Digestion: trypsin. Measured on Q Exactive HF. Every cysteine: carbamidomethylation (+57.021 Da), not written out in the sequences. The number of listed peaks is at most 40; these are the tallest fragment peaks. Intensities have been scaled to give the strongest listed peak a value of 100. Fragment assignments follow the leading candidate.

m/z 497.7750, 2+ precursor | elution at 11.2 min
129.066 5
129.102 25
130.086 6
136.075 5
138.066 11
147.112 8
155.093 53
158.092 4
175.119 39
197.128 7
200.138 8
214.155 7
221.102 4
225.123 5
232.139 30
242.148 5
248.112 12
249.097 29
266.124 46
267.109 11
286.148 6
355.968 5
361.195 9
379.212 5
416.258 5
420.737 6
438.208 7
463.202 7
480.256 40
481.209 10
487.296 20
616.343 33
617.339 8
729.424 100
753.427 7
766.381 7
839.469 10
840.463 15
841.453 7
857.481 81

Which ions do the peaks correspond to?
y1 at 175.12; y3 at 416.26; y4 at 487.30; y5 at 616.34; y6 at 729.42; y7 at 857.48; b2 at 266.12; b3 at 379.21; y1-NH3 at 158.09; y2-NH3 at 286.15; y7-H2O at 839.47; y7-NH3 at 840.46; y7-NH3^2 at 420.74; b2-H2O at 248.11; b2-NH3 at 249.10; b3-H2O at 361.20; QL-CO internal at 214.16; QL internal at 242.15

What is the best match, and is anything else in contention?
HQLEALQR
Conf.: 99%
Runners-up: none

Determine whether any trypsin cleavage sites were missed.
None present.

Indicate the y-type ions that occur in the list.
y1, y3, y4, y5, y6 and y7.

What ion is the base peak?
Ion y6 is the peak at m/z 729.424: the last 6 residues (LEALQR), charge 1+.